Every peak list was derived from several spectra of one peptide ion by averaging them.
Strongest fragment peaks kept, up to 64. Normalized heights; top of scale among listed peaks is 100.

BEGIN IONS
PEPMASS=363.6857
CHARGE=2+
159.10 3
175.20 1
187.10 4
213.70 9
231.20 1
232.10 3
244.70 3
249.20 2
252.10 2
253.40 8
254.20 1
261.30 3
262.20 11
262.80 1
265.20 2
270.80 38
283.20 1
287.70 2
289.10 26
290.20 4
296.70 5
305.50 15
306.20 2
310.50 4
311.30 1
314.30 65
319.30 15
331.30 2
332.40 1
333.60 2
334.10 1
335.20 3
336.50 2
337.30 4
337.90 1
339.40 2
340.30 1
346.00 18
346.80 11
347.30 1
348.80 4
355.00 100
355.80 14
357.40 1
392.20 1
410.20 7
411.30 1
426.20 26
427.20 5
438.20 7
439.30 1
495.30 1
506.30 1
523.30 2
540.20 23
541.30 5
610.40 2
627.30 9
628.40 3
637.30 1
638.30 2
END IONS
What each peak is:
355.00: p-H2O++
314.30: y6++
270.80: y5++
289.10: y3
426.20: y4
540.20: y5
213.70: y4++
627.30: y6
410.20: a4
438.20: b4
541.30: y5 isotope
427.20: y4 isotope
187.10: b2
159.10: a2
232.10: y2
628.40: y6 isotope
439.30: b4 isotope
Ranking:
1) VSNHGGR (confidence 0.99)
Chemical formula: C28H47N13O10
Share of listed intensity explained: 67%
Protein match: 2-Hydroxyacid oxidase 2 (Hao2, Q07523)
Position in protein: 245-251
Protein's organism: Rattus norvegicus

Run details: The biological material was derived from Rattus norvegicus. MS/MS fragmentation: CID. Low-resolution MS/MS; allow 0.5 m/z on fragment masses.